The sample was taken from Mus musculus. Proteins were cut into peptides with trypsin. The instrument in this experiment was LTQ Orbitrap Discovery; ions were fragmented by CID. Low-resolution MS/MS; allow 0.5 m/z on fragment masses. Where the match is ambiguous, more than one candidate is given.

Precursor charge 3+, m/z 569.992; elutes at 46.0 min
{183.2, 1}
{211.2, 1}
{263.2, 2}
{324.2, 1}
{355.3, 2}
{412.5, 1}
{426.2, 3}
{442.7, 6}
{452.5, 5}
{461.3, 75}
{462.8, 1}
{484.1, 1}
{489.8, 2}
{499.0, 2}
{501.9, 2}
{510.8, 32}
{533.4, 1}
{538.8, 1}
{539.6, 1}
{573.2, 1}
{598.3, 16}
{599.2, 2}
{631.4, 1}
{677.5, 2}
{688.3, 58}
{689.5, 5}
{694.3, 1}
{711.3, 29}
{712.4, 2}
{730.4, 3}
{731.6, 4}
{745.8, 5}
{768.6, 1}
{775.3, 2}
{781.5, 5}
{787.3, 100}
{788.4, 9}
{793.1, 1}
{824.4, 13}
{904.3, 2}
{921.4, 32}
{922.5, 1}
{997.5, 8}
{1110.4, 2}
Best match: (+57.02)-RLVFDVPLLNEHAK (prob. 65%)
Measured neutral mass: 1706.954 Da
Fragment annotation: 598.3 y5, 711.3 y6 +L, 824.4 y7 +L, 921.4 y8 +P, 461.3 y8(2+), 510.8 y9(2+) +V, 426.2 b3 +(+57.02)-RLV, 688.3 b5 +FD, 787.3 b6 +V, 442.7 b7(2+) +P, 997.5 b8 +L, 745.8 b12(2+), 781.5 b13(2+) +A, 501.9 y9-18(2+), 599.2 y5 isotope, 689.5 b5 isotope, 712.4 y6 isotope, 788.4 b6 isotope, 922.5 y8 isotope